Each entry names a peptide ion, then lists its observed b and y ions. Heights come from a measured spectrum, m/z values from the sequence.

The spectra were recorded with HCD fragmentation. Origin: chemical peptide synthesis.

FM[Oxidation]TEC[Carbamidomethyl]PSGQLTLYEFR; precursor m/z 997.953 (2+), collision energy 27
175.1190 5 y(1)
295.1111 22 b(2)
322.1874 9 y(2)
396.1588 12 b(3)
451.2299 13 y(3)
525.2014 10 b(4)
614.2933 19 y(4)
655.8406 8 y(11)(2+)
685.2320 10 b(5)
727.3774 11 y(5)
735.8559 15 y(12)(2+)
828.4250 19 y(6)
941.5091 12 y(7)
1069.5676 3 y(8)
1126.5891 13 y(9)
1167.4810 6 b(10)
1213.6212 5 y(10)
1310.6740 100 y(11)
1470.7046 32 y(12)
1599.7472 9 y(13)
1700.7948 18 y(14)

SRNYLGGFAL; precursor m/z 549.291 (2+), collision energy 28
132.1019 39 y(1)
203.1390 53 y(2)
244.1404 1 b(2)
317.6690 1 b(5)(2+)
346.1797 1 b(6)(2+)
350.2074 3 y(3)
358.1833 1 b(3)
374.6905 5 b(7)(2+)
407.2289 1 y(4)
448.2247 13 b(8)(2+)
464.2504 2 y(5)
483.7432 6 b(9)(2+)
521.2466 6 b(4)
577.3344 1 y(6)
634.3307 26 b(5)
691.3522 12 b(6)
748.3737 54 b(7)
895.4421 100 b(8)
966.4792 55 b(9)

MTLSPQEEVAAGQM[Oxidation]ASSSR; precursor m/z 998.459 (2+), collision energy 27
175.1190 3 y(1)
262.1510 3 y(2)
349.1830 7 y(3)
433.2115 26 b(4)
436.2150 11 y(4)
507.2521 6 y(5)
654.2875 14 y(6)
658.3229 4 b(6)
782.3461 80 y(7)
782.3570 80 y(15)(2+)
787.3655 4 b(7)
839.3676 42 y(8)
910.4047 30 y(9)
981.4418 46 y(10)
1015.4765 7 b(9)
1080.5103 14 y(11)
1086.5135 4 b(10)
1157.5507 5 b(11)
1209.5529 14 y(12)
1338.5955 11 y(13)
1466.6541 3 y(14)
1563.7068 100 y(15)

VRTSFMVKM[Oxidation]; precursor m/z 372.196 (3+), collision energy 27
166.0532 17 y(1)
197.1120 3 y(3)(2+)
222.6319 2 b(4)(2+)
256.1768 6 b(2)
262.6322 6 y(4)(2+)
294.1482 65 y(2)
336.1664 3 y(5)(2+)
357.2245 6 b(3)
393.2166 78 y(3)
444.2565 87 b(4)
508.2568 3 y(8)(2+)
524.2571 56 y(4)
591.3250 100 b(5)
671.3255 4 y(5)
722.3654 12 b(6)

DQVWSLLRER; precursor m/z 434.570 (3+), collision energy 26
175.1190 3 y(1)
230.6350 1 y(3)(2+)
244.0928 25 b(2)
287.1770 1 y(4)(2+)
304.1616 1 y(2)
343.1612 2 b(3)
343.7190 2 y(5)(2+)
387.2350 18 y(6)(2+)
460.2627 1 y(3)
480.2747 80 y(7)(2+)
499.7745 1 b(8)(2+)
529.8089 100 y(8)(2+)
573.3467 1 y(4)
593.8382 1 y(9)(2+)
686.4308 1 y(5)
773.4628 1 y(6)
959.5421 1 y(7)

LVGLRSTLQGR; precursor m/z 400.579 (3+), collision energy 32
175.1190 5 y(1)
213.1598 3 b(2)
232.1404 2 y(2)
270.1812 1 b(3)
270.1868 1 b(5)(2+)
360.1990 3 y(3)
409.2356 2 y(7)(2+)
465.7776 2 y(8)(2+)
473.2831 3 y(4)
494.2883 100 y(9)(2+)
513.3087 1 b(10)(2+)
543.8226 40 y(10)(2+)
574.3307 3 y(5)
661.3628 9 y(6)
727.4461 1 b(7)
930.5479 1 y(8)

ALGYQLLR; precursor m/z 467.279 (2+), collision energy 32
175.1190 8 y(1)
185.1284 14 b(2)
242.1499 5 b(3)
265.1765 1 y(4)(2+)
288.2030 4 y(2)
346.7081 1 y(5)(2+)
401.2871 8 y(3)
405.2133 1 b(4)
431.7609 1 y(7)(2+)
529.3456 17 y(4)
533.2719 1 b(5)
692.4090 10 y(5)
749.4304 100 y(6)
862.5145 3 y(7)

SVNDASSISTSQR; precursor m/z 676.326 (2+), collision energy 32
175.1190 5 y(1)
187.1077 26 b(2)
301.1506 6 b(3)
303.1775 2 y(2)
390.2096 9 y(3)
416.1776 11 b(4)
487.2147 4 b(5)
491.2572 13 y(4)
574.2467 3 b(6)
578.2892 64 y(5)
583.2758 1 y(11)(2+)
691.3734 27 y(6)
778.4053 54 y(7)
865.4374 100 y(8)
936.4745 46 y(9)
1051.5015 30 y(10)
1165.5443 46 y(11)

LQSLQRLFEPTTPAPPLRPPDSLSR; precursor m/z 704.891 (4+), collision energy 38
175.1190 18 y(1)
242.1499 23 b(2)
329.1819 7 b(3)
363.7165 2 b(6)(2+)
379.8840 4 y(10)(3+)
386.2034 2 y(7)(2+)
412.2349 23 y(11)(3+)
420.2585 1 b(7)(2+)
462.2671 45 y(4)
468.2649 4 y(13)(3+)
520.7960 3 y(9)(2+)
569.3224 21 y(10)(2+)
570.3246 3 b(5)
577.2940 2 y(5)
617.8488 61 y(11)(2+)
653.3673 16 y(12)(2+)
674.3468 4 y(6)
701.8937 100 y(13)(2+)
726.4257 6 b(6)
749.7463 2 y(20)(3+)
752.4175 16 y(14)(2+)
771.3995 19 y(7)
792.4325 4 y(21)(3+)
802.9414 12 y(15)(2+)
830.1272 4 y(22)(3+)
839.5098 4 b(7)
851.4678 31 y(16)(2+)
852.4709 13 b(23)(3+)
859.1379 43 y(23)(3+)
901.8241 4 y(24)(3+)
915.9891 3 y(17)(2+)
986.5782 7 b(8)
989.5233 3 y(18)(2+)
1046.0653 2 y(19)(2+)
1115.6207 23 b(9)
1313.7212 2 b(11)
1414.7689 2 b(12)

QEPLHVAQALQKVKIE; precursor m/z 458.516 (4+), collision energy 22
148.0604 10 y(1)
258.1085 3 b(2)
261.1445 2 y(2)
303.1557 2 b(5)(2+)
308.7050 1 y(5)(2+)
352.6899 1 b(6)(2+)
372.7343 1 y(6)(2+)
389.2395 1 y(3)
409.5871 1 y(11)(3+)
429.2764 1 y(7)(2+)
452.2378 3 b(8)(2+)
455.2734 12 y(12)(3+)
464.7949 1 y(8)(2+)
487.7563 2 b(9)(2+)
488.3079 3 y(4)
492.9681 8 y(13)(3+)
525.3190 100 y(14)(3+)
528.8242 3 y(9)(2+)
544.2984 5 b(10)(2+)
564.3428 13 y(10)(2+)
568.3332 3 y(15)(3+)
613.8770 10 y(11)(2+)
616.4028 3 y(5)
682.4064 3 y(12)(2+)
744.4614 1 y(6)

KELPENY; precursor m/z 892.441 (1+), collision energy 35
182.0812 8 y(1)
258.1448 9 b(2)
296.1241 41 y(2)
371.2289 32 b(3)
425.1667 7 y(3)
468.2816 3 b(4)
522.2195 100 y(4)
597.3243 9 b(5)
635.3035 18 y(5)
711.3672 4 b(6)

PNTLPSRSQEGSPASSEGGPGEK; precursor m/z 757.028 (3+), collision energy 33
147.1128 6 y(1)
212.1030 34 b(2)
313.1506 42 b(3)
426.2347 9 b(4)
430.2296 12 y(4)
487.2511 8 y(5)
508.2382 21 y(11)(2+)
544.2725 18 y(6)
627.8073 4 b(12)(2+)
673.3151 5 y(7)
760.3472 12 y(8)
830.3821 7 y(17)(2+)
847.3792 21 y(9)
873.8981 8 y(18)(2+)
918.4163 10 y(10)
920.4270 3 b(19)(2+)
922.4245 100 y(19)(2+)
978.9665 17 y(20)(2+)
997.4641 7 b(21)(2+)
1015.4691 27 y(11)
1029.4904 32 y(21)(2+)
1086.5118 20 y(22)(2+)
1159.5226 5 y(13)
1254.6073 9 b(12)

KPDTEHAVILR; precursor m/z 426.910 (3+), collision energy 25
175.1190 5 y(1)
226.1550 2 b(2)
288.2030 3 y(2)
341.1819 2 b(3)
354.6692 20 b(6)(2+)
354.7294 7 y(6)(2+)
390.1878 11 b(7)(2+)
401.2871 14 y(3)
419.2507 1 y(7)(2+)
439.7220 4 b(8)(2+)
469.7745 6 y(8)(2+)
496.2640 1 b(9)(2+)
500.3555 23 y(4)
527.2880 10 y(9)(2+)
571.2722 9 b(5)
571.3926 25 y(5)
575.8144 100 y(10)(2+)
708.3311 3 b(6)
708.4515 6 y(6)
837.4941 2 y(7)
938.5418 2 y(8)
1053.5687 1 y(9)